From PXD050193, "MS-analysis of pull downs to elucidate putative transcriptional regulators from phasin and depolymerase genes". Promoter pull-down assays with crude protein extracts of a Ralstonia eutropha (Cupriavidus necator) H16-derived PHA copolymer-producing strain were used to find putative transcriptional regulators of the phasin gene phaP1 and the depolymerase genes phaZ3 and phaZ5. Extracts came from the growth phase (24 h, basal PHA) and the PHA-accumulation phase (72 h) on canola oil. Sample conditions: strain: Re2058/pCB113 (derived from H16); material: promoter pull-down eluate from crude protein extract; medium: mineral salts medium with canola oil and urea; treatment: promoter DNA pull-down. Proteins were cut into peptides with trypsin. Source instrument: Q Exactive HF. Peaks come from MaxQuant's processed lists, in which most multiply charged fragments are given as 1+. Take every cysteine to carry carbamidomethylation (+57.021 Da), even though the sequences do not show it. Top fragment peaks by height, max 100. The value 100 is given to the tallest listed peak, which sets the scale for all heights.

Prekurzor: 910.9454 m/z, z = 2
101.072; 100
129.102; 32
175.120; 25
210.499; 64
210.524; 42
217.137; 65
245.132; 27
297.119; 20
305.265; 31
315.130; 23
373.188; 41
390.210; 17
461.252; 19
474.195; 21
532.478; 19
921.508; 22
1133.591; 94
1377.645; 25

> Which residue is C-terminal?
Arginine, i.e. R.

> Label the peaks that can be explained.
175.120 -> y1, 390.210 -> y3, 461.252 -> y4, 921.508 -> y8, 1133.591 -> y10, 1377.645 -> y12, 245.132 -> b2, 373.188 -> b3, 217.137 -> a2, 315.130 -> int. QAD, 101.072 -> immonium Q

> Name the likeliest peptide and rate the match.
MLQADEPDTFVLATNR (prob. 0.99)

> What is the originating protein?
GDP-mannose 4,6-dehydratase (gmd, Q0K7P5), residues 236 to 251.

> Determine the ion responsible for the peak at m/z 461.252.
The ion observed at m/z 461.252 is y4. It represents the last 4 residues (ATNR), charge 1+.

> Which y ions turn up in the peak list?
y1, y3, y4, y8, y10 and y12.

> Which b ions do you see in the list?
b2 and b3.